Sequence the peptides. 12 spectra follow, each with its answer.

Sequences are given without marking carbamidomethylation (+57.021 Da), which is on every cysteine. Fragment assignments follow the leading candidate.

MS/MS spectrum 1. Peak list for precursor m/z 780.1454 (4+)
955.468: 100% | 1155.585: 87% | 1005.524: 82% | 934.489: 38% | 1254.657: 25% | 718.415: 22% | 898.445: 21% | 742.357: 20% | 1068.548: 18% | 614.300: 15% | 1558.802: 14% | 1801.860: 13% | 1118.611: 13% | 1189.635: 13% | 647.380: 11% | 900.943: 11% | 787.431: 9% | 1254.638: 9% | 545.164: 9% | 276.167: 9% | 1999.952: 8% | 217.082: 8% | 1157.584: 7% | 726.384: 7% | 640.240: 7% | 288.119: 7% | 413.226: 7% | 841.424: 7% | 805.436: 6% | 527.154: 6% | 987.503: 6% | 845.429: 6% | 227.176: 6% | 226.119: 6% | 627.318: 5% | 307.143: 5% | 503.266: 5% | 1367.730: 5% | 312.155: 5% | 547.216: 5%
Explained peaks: 276.167 y2 +TR; 413.226 y3 +H; 614.300 y5 +SN; 742.357 y6 +Q; 841.424 y7 +V; 898.445 y8 +G; 955.468 y9 +G; 1068.548 y10 +I; 1155.585 y11 +S; 1254.657 y12 +V; 1367.730 y13 +L; 900.943 y17 2+; 1999.952 y19 +AQ; 647.380 b5; 718.415 b6 +A; 805.436 b7 +S; 934.489 b8 +E; 1005.524 b9 +A; 503.266 b9 2+; 1118.611 b10 +L; 1189.635 b11 +A; 726.384 y14-NH3 2+; 787.431 b7-H2O; 987.503 b9-H2O; 217.082 internal-SE; 288.119 internal-ASE
Best match: KLEYLASEALAQGCDTLVSIGGVQSNHTR, high
Mods: only the fixed ones | Formula: C132H217N39O46S | Calculated monoisotopic mass: 3116.5561 Da | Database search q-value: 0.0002 | Order not shown by the fragments: K1-L5, G13-T16, S25-N26, T28-R29

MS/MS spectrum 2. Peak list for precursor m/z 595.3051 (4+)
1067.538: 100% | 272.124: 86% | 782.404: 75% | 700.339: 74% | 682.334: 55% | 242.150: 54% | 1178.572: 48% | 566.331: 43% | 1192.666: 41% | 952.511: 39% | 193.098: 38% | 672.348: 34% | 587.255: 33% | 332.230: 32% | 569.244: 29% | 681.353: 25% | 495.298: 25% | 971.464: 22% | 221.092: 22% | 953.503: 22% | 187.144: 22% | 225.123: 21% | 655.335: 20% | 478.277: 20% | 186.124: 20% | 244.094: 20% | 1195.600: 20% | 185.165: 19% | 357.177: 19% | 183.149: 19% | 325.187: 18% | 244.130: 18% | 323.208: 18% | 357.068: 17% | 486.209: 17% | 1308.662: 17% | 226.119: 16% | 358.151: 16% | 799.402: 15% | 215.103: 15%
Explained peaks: 332.230 y3 +GKK; 495.298 y4 +Y; 566.331 y5 +A; 681.353 y6 +D; 782.404 y7 +T; 952.511 y9 +GL; 1067.538 y10 +D; 1195.600 y11 +Q; 1308.662 y12 +L; 221.092 b2 +YG; 358.151 b3 +H; 486.209 b4 +Q; 587.255 b5 +T; 700.339 b6 +L; 799.402 b7 +V; 971.464 b9 +DG; 1178.572 y11-NH3; 569.244 b5-H2O; 682.334 b6-H2O; 193.098 a2; 672.348 a6; 186.124 internal-GK; 215.103 internal-VD; 242.150 internal-LQ; 244.094 internal-QD; 272.124 internal-VDG; 357.177 internal-LQD
Best match: YGHQTLVDGVLQDGLTDAYGKK, high
Mods: none | Formula: C105H164N28O35 | Calculated monoisotopic mass: 2377.1914 Da | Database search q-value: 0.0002 | Taxon: Verticillium dahliae | Order not shown by the fragments: Y1-G2, D8-G9, G14-L15, G20-K22

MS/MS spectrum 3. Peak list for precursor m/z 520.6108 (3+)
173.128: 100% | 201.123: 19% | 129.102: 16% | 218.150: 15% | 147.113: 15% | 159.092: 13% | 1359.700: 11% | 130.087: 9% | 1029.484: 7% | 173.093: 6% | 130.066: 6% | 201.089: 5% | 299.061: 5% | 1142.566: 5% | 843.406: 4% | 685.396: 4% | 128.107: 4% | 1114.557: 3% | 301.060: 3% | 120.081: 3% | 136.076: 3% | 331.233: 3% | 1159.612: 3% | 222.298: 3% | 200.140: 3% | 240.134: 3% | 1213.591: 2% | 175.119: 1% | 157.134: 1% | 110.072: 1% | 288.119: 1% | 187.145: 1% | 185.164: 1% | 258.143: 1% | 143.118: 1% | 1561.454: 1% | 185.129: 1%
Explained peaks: 147.113 y1 +K; 218.150 y2 +A; 331.233 y3 +L; 1159.612 y10; 1359.700 y12 +AE; 201.123 b2 +SL; 129.102 y1-H2O; 130.087 y1-NH3; 200.140 y2-H2O; 173.128 a2; 157.134 internal-LA-CO; 173.093 internal-AE-CO; 185.129 internal-LA; 201.089 internal-AE; 288.119 internal-AES; 159.092 immonium W
Best match: SLAESVDRGQWLAK, fairly high
Mods: none | Formula: C68H110N20O22 | Calculated monoisotopic mass: 1558.8104 Da | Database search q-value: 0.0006 | Order not shown by the fragments: S1-L2, A3-E4, S5-W11

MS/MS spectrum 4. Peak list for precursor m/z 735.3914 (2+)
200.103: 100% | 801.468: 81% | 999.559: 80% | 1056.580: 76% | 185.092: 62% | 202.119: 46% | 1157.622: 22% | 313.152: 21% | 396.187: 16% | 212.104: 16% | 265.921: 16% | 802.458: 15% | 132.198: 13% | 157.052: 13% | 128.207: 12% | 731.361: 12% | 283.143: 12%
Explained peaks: 801.468 y7; 999.559 y9 +PT; 1056.580 y10 +G; 1157.622 y11 +T; 185.092 b2 +(ac)-AA; 313.152 b3 +Q; 396.187 b4-H2O; 200.103 internal-AQ
Best match: (ac)-AAQTGPTPPIAFTR, fairly high
Mods: acetylation on the N-terminus | Formula: C66H104N18O20 | Calculated monoisotopic mass: 1468.7674 Da | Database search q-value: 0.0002 | Taxon: Verticillium dahliae | Order not shown by the fragments: A1-A2, P6-T7, P8-R14

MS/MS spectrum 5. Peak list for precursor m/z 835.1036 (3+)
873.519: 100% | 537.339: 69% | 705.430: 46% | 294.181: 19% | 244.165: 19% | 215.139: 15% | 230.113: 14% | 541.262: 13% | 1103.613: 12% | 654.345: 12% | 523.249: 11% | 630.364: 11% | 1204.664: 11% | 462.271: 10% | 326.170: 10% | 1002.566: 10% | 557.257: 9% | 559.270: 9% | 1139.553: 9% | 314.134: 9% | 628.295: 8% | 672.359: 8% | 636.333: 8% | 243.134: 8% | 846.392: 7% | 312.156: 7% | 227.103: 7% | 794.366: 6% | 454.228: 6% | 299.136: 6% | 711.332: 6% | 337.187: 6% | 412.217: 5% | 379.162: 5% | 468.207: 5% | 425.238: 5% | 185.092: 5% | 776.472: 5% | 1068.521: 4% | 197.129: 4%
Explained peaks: 244.165 y2 +PK; 537.339 y5 +PPV; 705.430 y7 +PA; 776.472 y8 +A; 873.519 y9 +P; 1002.566 y10 +E; 1103.613 y11 +T; 1204.664 y12 +T; 243.134 b2 +EI; 559.270 b5 +TQS; 672.359 b6 +L; 326.170 b3-H2O; 454.228 b4-H2O; 541.262 b5-H2O; 654.345 b6-H2O; 1068.521 b10-H2O; 1139.553 b11-H2O; 215.139 a2; 197.129 internal-PV; 227.103 internal-PE; 230.113 internal-TQ; 294.181 internal-PPV; 314.134 internal-PES; 337.187 internal-PAPA; 462.271 internal-PAPPV; 557.257 internal-PESTAA
Best match: EITQSLPESTAAATTEPAPAPPVPK, fairly high
Mods: none | Formula: C110H179N27O39 | Calculated monoisotopic mass: 2502.2853 Da | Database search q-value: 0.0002 | Order not shown by the fragments: E1-I2, T3-S5, P7-A13, P19-A20, P21-V23, P24-K25

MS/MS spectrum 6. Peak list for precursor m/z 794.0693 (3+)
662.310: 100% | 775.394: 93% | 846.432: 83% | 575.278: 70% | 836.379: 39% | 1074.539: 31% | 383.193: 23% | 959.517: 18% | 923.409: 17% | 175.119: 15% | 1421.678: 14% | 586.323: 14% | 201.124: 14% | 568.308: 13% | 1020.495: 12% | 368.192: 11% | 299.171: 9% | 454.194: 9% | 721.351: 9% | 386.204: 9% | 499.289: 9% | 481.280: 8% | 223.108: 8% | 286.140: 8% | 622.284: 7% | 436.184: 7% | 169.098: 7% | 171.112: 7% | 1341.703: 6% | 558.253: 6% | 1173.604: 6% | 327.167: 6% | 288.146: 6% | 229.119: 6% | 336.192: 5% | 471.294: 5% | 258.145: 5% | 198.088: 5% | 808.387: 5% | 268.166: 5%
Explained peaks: 175.119 y1 +R; 575.278 y5; 288.146 y5 2+; 662.310 y6 +S; 775.394 y7 +I; 846.432 y8 +A; 959.517 y9 +I; 1074.539 y10 +D; 1173.604 y11 +V; 1341.703 y13 +PA; 171.112 b2 +GL; 299.171 b3 +Q; 386.204 b4 +S; 499.289 b5 +L; 586.323 b6 +S; 1421.678 b15; 558.253 y5-NH3; 368.192 b4-H2O; 481.280 b5-H2O; 568.308 b6-H2O; 471.294 a5; 169.098 internal-PA; 201.124 internal-SL; 229.119 internal-DI; 268.166 internal-PAV; 286.140 internal-AVD; 383.193 internal-PAVD; 454.194 internal-PDGPS
Best match: GLQSLSPDGPSPAVDIAISPSSER, high
Mods: none | Formula: C101H166N28O38 | Calculated monoisotopic mass: 2379.1918 Da | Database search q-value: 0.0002 | Taxon: Verticillium dahliae | Order not shown by the fragments: G1-L2, P7-S11, P12-A13, P20-E23

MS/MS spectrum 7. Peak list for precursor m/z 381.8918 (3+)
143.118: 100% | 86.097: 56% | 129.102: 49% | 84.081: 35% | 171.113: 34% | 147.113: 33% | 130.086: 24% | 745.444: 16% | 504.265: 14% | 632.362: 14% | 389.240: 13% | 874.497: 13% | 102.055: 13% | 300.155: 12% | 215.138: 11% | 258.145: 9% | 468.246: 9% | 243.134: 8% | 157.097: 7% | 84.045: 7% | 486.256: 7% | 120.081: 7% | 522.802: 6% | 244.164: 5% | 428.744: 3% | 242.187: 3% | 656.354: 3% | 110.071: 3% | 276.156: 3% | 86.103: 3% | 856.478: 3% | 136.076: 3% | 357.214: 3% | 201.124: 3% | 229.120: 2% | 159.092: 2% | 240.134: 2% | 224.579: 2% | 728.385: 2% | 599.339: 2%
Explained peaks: 147.113 y1 +K; 276.156 y2 +E; 389.240 y3 +L; 504.265 y4 +D; 632.362 y5 +K; 745.444 y6 +L; 874.497 y7 +E; 522.802 y9 2+ +GL; 157.097 b2 +VG; 130.086 y1-NH3; 258.145 y2-H2O; 486.256 y4-H2O; 856.478 y7-H2O; 428.744 y7-H2O 2+; 129.102 a2; 242.187 a3; 143.118 internal-GL-CO; 171.113 internal-GL; 201.124 internal-DL-CO; 215.138 internal-LE-CO; 229.120 internal-DL; 243.134 internal-LE; 300.155 internal-GLE; 357.214 internal-LKD; 84.045 immonium E-H2O; 84.081 immonium K-NH3; 86.097 immonium L/I; 102.055 immonium E
Best match: VGLELKDLEK, high
Mods: none | Formula: C51H90N12O17 | Calculated monoisotopic mass: 1142.6547 Da | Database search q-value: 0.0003 | Taxon: Verticillium dahliae | Order not shown by the fragments: none

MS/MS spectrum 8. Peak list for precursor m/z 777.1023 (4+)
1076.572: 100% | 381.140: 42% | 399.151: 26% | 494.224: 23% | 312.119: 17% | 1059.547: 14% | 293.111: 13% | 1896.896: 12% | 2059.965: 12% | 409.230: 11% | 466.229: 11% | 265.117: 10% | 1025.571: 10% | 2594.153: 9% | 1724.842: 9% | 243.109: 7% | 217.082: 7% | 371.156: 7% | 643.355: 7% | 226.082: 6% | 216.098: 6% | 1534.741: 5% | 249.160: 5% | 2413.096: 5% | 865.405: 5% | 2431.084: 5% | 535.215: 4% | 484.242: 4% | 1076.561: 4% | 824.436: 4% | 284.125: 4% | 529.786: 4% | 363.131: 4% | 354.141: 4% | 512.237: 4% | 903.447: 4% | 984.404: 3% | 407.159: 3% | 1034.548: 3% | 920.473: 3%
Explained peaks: 409.230 y3 +PHR; 1076.572 y8; 1724.842 y13; 1896.896 y15 +GD; 2059.965 y16 +Y; 2431.084 y19 +ENQ; 2594.153 y20 +Y; 865.405 y20 3+; 312.119 b3 +(pyro)-QAE; 399.151 b4 +S; 512.237 b5 +L; 1059.547 y8-NH3; 529.786 y8-H2O 2+; 2413.096 y19-H2O; 381.140 b4-H2O; 494.224 b5-H2O; 284.125 a3; 371.156 a4; 484.242 a5; 217.082 internal-ES; 243.109 internal-NQ; 265.117 internal-YE-CO; 293.111 internal-YE; 407.159 internal-YEN; 535.215 internal-YENQ
Best match: (pyro)-QAESLYENQYGDLEQYDPREREPHR, fairly high
Mods: cyclisation to pyroglutamate on the N-terminus | Formula: C133H193N39O48 | Calculated monoisotopic mass: 3104.3860 Da | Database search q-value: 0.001 | Taxon: Verticillium dahliae | Order not shown by the fragments: Q1-E3, E7-Q9, G11-D12, L13-D17, P18-E22, P23-R25

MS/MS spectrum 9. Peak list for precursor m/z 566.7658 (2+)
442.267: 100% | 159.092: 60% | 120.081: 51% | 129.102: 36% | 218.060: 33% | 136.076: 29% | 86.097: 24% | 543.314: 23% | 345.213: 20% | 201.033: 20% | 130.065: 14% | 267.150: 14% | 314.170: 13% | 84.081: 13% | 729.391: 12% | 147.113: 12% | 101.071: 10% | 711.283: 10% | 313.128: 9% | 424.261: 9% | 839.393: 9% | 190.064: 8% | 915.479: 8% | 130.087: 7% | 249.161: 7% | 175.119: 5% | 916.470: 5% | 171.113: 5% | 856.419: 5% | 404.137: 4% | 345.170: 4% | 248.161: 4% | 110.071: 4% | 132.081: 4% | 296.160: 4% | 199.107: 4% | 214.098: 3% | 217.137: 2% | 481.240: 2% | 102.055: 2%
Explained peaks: 147.113 y1 +K; 248.161 y2 +T; 345.213 y3 +P; 442.267 y4 +P; 543.314 y5 +T; 729.391 y6 +W; 915.479 y7 +W; 218.060 b2 +GC; 404.137 b3 +W; 129.102 y1-H2O; 130.087 y1-NH3; 190.064 a2; 171.113 internal-TP-CO; 199.107 internal-TP; 296.160 internal-TPP; 84.081 immonium K-NH3; 159.092 immonium W
Best match: GCWWTPPTK, high
Mods: only the fixed ones | Formula: C53H73N13O13S | Calculated monoisotopic mass: 1131.5172 Da | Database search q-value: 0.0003 | Taxon: Verticillium dahliae | Order not shown by the fragments: G1-C2

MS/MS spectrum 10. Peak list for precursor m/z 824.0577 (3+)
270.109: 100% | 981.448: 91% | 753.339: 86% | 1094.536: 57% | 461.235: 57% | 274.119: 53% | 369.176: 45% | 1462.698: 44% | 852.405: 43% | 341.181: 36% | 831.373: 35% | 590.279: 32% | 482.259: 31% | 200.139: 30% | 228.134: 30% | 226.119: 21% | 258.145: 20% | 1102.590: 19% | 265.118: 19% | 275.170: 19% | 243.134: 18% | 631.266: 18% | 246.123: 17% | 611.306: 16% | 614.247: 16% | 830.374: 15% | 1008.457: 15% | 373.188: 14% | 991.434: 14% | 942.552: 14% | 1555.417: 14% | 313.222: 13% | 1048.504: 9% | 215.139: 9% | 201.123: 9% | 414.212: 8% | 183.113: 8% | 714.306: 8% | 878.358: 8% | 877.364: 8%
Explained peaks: 275.170 y2 +QK; 461.235 y4 +GE; 590.279 y5 +E; 753.339 y6 +Y; 852.405 y7 +V; 981.448 y8 +E; 1094.536 y9 +I; 1462.698 y13; 631.266 b6; 1008.457 b9 +TYL; 258.145 y2-NH3; 614.247 b6-NH3; 714.306 b7-H2O; 877.364 b8-H2O; 878.358 b8-NH3; 991.434 b9-NH3; 183.113 internal-VT-H2O; 201.123 internal-VT; 215.139 internal-IE-CO; 243.134 internal-IE; 265.118 internal-TY; 270.109 internal-PGD; 369.176 internal-PGDV; 482.259 internal-PGDVI
Best match: DSNTNVTYLPGDVIEVYEGEQK, fairly high
Mods: none | Formula: C107H164N26O41 | Calculated monoisotopic mass: 2469.1547 Da | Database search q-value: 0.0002 | Taxon: Verticillium dahliae | Order not shown by the fragments: D1-V6, T7-L9, P10-V13, G19-E20, Q21-K22

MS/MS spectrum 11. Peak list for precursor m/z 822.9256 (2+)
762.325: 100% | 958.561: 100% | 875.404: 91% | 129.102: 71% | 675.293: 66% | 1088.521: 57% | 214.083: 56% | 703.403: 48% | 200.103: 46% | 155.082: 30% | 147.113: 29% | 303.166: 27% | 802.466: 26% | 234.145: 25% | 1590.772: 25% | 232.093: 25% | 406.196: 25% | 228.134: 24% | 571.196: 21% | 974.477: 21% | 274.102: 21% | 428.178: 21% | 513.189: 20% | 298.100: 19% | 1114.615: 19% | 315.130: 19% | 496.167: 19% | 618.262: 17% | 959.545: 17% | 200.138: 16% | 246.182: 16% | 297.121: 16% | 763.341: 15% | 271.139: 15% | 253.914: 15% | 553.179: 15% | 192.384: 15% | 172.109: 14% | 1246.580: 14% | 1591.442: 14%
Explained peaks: 147.113 y1 +K; 246.182 y2 +V; 703.403 y7; 802.466 y8 +V; 958.561 y10 +GV; 200.103 b2 +QA; 315.130 b3 +D; 129.102 y1-H2O; 297.121 b3-H2O; 298.100 b3-NH3; 513.189 b5-H2O; 571.196 b6-NH3; 172.109 a2; 274.102 internal-TDG
Best match: QADTDGVGVVTGEVAVK, fairly high
Mods: none | Formula: C69H117N19O27 | Calculated monoisotopic mass: 1643.8366 Da | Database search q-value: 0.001 | Taxon: Verticillium dahliae | Order not shown by the fragments: Q1-A2, T4-V7, G8-V9, T11-A15

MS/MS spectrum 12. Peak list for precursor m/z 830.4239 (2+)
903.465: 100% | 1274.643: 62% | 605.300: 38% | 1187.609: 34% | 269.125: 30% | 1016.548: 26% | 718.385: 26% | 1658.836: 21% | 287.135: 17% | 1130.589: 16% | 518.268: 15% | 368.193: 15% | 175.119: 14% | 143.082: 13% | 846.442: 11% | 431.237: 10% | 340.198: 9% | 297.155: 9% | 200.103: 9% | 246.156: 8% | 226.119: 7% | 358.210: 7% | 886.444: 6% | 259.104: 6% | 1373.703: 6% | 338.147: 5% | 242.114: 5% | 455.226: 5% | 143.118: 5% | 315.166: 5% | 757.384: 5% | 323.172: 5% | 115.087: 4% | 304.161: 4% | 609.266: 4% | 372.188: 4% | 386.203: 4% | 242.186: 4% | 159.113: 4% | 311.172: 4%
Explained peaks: 175.119 y1 +R; 246.156 y2 +A; 431.237 y4 +GQ; 518.268 y5 +S; 605.300 y6 +S; 718.385 y7 +L; 846.442 y8 +Q; 903.465 y9 +G; 1016.548 y10 +I; 1130.589 y11 +N; 1187.609 y12 +G; 1274.643 y13 +S; 1373.703 y14 +V; 143.082 b2 +AA; 200.103 b3 +G; 287.135 b4 +S; 386.203 b5 +V; 757.384 b9; 886.444 y9-NH3; 269.125 b4-H2O; 368.193 b5-H2O; 455.226 b6-H2O; 115.087 a2; 358.210 a5; 259.104 internal-SGN; 315.166 internal-AGSV; 372.188 internal-SGNI
Best match: AAGSVSGNIGQLSSGQAR, high
Mods: none | Formula: C66H114N24O26 | Calculated monoisotopic mass: 1658.8336 Da | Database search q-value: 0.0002 | Taxon: Verticillium dahliae | Order not shown by the fragments: G15-Q16

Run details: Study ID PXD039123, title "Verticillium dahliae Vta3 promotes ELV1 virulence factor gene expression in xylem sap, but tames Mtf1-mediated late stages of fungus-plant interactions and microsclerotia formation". The sample material stems from Verticillium dahliae JR2. The sample was digested using trypsin. Acquisition instrument: Q Exactive HF. Charge deconvolution was applied to those fragments whose charge was readable.